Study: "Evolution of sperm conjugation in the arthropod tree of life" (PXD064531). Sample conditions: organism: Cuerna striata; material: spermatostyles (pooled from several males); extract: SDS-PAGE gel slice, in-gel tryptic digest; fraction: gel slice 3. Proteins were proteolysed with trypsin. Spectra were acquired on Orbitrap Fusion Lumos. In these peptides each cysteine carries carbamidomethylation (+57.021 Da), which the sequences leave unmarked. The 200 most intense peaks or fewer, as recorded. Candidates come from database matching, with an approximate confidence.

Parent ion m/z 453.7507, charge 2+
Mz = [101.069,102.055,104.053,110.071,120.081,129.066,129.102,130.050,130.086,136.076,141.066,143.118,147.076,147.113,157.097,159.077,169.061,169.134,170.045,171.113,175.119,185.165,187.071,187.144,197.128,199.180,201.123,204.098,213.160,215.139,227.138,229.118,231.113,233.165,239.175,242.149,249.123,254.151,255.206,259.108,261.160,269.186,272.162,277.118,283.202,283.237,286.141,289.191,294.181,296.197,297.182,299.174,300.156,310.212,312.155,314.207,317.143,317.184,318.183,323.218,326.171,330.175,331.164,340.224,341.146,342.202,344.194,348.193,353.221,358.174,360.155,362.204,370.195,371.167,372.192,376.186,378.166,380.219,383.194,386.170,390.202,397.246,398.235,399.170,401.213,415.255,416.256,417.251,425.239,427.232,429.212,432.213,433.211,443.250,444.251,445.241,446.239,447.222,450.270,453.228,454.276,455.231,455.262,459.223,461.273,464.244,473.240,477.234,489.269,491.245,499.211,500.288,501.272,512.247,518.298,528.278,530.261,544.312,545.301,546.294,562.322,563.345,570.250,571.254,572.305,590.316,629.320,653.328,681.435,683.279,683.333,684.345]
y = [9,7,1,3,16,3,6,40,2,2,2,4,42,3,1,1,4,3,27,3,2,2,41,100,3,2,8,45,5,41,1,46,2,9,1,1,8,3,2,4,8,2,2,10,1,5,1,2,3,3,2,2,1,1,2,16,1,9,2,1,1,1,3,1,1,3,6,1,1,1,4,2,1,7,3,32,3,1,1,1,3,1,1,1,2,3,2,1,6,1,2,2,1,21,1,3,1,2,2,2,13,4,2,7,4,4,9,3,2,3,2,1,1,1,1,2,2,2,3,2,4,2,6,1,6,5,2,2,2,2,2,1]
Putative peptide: TIVEFLGQ
Conf.: 99%
Modifications: none
Formula: C42H67N9O13
Calculated mass: 905.4858 Da
Precursor mass error: +1.1 ppm
Bond coverage: 6 of 7
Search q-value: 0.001
Neutral mass: 905.487 Da
Peaks accounted for: 147.076 = y1+, 204.098 = y2+, 317.184 = y3+, 215.139 = b2+, 314.207 = b3+, 443.250 = b4+, 590.316 = b5+, 129.066 = y1-H2O+, 130.050 = y1-NH3+, 187.071 = y2-NH3+, 299.174 = y3-H2O+, 300.156 = y3-NH3+, 446.239 = y4-H2O+, 447.222 = y4-NH3+, 197.128 = b2-H2O+, 296.197 = b3-H2O+, 425.239 = b4-H2O+, 572.305 = b5-H2O+, 187.144 = a2+, 415.255 = a4+, 562.322 = a5+, 445.241 = parent-NH3++, 143.118 = int(LG-CO), 171.113 = int(LG), 185.165 = int(IV-CO), 201.123 = int(VE-CO), 213.160 = int(IV), 229.118 = int(VE), 233.165 = int(FL-CO), 249.123 = int(EF-CO), 259.108 = int(EF-H2O), 261.160 = int(FL), 277.118 = int(EF), 318.183 = int(FLG), 342.202 = int(IVE), 358.174 = int(VEF-H2O), 372.192 = int(EFL-H2O), 376.186 = int(VEF), 390.202 = int(EFL), 489.269 = int(IVEF), 102.055 = immonium E, 120.081 = immonium F, 416.256 = a4+ iso1, 444.251 = b4+ iso1